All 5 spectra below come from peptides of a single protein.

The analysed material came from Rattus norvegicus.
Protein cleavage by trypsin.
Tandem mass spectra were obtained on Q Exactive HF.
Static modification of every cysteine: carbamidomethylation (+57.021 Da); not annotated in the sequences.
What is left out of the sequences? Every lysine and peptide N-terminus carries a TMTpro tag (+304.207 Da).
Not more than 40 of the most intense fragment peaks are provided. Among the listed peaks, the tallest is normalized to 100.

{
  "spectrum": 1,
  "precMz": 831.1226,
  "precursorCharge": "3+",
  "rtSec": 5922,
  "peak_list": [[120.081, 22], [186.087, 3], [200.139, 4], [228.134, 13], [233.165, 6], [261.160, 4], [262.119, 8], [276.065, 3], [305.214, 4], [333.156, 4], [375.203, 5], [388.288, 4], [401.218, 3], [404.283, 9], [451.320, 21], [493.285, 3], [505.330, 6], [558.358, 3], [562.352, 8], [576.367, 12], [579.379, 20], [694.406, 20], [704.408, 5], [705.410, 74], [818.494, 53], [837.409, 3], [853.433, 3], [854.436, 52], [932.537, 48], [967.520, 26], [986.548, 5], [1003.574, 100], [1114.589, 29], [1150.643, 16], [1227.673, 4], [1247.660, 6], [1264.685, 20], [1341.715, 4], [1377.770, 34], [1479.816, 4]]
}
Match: VTAELNAFNIFICDQK
Confidence: high
Alternative assignments: none
Fragment ions:
  1003.57 b7
  705.41 b4
  818.49 b5
  854.44 y4
  932.54 b6
  1377.77 b10
  1114.59 y6
  967.52 y5
  120.08 immonium F
  451.32 y1
  579.38 y2
  1264.69 b9
  694.41 y3
  1150.64 b8
  228.13 int LN
  576.37 b3
  404.28 b1
  562.35 y2-NH3
  262.12 int FN
  1247.66 b9-NH3
  505.33 b2
  233.17 int IF-CO
  986.55 b7-NH3
  375.20 int FNI
  333.16 int NAF
  1227.67 y7
  200.14 int LN-CO
  305.21 tag ion
  1341.72 y8
  261.16 int IF
  558.36 b3-H2O
  837.41 y4-NH3
  186.09 int NA
  276.07 int CD

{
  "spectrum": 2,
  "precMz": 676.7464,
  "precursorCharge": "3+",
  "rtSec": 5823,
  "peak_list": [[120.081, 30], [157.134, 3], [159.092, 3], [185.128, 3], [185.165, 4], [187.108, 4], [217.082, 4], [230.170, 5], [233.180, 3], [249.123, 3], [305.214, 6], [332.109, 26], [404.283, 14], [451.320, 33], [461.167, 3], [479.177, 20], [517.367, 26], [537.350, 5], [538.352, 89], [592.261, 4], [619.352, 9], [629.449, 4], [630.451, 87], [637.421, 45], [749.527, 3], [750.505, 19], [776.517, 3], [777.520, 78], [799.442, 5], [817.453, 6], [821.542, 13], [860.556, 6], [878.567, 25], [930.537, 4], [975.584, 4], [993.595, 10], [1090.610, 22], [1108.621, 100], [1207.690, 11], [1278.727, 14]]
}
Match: VLLFTDDVALVSK
Confidence: high
Alternative assignments: none
Fragment ions:
  1108.62 b7
  538.35 y2
  630.45 b3
  777.52 b4
  637.42 y3
  451.32 y1
  120.08 immonium F
  517.37 b2
  332.11 int TDD
  878.57 b5
  1090.61 b7-H2O
  479.18 int FTDD
  750.51 y4
  404.28 b1
  1278.73 b9
  821.54 y5
  1207.69 b8
  993.60 b6
  860.56 b5-H2O
  305.21 tag ion
  187.11 int VS
  217.08 int TD
  975.58 b6-H2O
  157.13 int AL-CO
  185.13 int AL
  249.12 int FT
  749.53 a4

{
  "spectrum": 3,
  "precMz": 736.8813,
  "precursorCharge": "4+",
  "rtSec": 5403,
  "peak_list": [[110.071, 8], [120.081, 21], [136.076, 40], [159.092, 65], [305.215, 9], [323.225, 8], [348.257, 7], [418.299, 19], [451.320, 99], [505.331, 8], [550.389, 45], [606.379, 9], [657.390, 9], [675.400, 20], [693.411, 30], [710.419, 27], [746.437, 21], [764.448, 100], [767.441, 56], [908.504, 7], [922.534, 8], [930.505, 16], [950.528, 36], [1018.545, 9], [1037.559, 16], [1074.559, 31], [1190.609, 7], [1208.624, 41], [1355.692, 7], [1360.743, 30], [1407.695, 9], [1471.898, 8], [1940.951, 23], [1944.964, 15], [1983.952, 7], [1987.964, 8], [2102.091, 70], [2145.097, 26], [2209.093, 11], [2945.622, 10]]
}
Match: ISTSAWSNGFSLDTVGSYGCVK
Confidence: high
Alternative assignments: none
Fragment ions:
  764.45 b5
  451.32 y1
  159.09 immonium W
  767.44 y4
  550.39 y2
  1208.62 b9
  136.08 immonium Y
  950.53 b6
  1074.56 y7
  693.41 b4
  710.42 y3
  120.08 immonium F
  746.44 b5-H2O
  675.40 b4-H2O
  418.30 b1
  1037.56 b7
  930.51 y5
  606.38 b3
  305.22 tag ion
  505.33 b2
  922.53 a6
  1190.61 b9-H2O
  1355.69 b10

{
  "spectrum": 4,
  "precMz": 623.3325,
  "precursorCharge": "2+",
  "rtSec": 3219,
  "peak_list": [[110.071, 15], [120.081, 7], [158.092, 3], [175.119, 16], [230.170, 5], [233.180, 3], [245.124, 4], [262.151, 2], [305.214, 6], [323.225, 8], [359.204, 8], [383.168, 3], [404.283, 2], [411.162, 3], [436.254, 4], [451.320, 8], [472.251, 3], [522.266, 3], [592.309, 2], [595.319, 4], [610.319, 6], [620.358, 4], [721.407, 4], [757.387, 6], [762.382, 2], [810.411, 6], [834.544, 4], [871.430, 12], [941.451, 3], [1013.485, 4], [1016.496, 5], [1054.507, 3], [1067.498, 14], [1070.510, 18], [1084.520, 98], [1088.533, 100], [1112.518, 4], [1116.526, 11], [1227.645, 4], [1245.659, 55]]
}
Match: MSSFNLSR
Confidence: high
Alternative assignments: none
Fragment ions:
  1245.66 p
  175.12 y1
  871.43 b5
  120.08 immonium F
  305.21 tag ion
  610.32 b3
  757.39 b4
  810.41 y7
  436.25 b1
  245.12 y2-NH3
  472.25 y4-NH3
  158.09 y1-NH3
  592.31 b3-H2O
  262.15 y2

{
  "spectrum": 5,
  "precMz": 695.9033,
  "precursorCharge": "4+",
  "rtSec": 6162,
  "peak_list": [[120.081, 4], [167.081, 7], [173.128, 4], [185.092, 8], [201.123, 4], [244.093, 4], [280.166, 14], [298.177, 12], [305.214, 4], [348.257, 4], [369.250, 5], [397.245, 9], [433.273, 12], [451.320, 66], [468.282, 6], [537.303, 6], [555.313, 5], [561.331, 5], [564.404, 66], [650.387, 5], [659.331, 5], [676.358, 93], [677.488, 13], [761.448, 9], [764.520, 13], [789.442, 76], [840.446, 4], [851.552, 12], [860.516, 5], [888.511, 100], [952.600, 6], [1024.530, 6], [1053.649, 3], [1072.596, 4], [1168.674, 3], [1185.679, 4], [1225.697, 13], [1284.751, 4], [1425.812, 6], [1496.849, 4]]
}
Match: QQDIVPSLVASIGDTTSSLLK
Confidence: high
Alternative assignments: none
Fragment ions:
  888.51 b5
  676.36 b3
  789.44 b4
  451.32 y1
  564.40 y2
  280.17 int PSL-H2O
  764.52 y4
  677.49 y3
  1225.70 y9
  298.18 int PSL
  851.55 y5
  433.27 b1
  761.45 a4
  397.25 int IVPS
  185.09 int PS
  167.08 int PS-H2O
  468.28 int PSLVA
  952.60 y6
  1425.81 y11
  561.33 b2
  555.31 int PSLVAS
  659.33 b3-NH3
  860.52 a5
  305.21 tag ion
  1185.68 b8
  201.12 int SL
  1284.75 b9
  1072.60 b7
  173.13 int SL-CO
  1496.85 y12
  244.09 int QD
  1053.65 y7
  1168.67 y8

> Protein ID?
Vacuolar protein sorting 13 homolog C (Vps13c, A0A8I5ZMR7).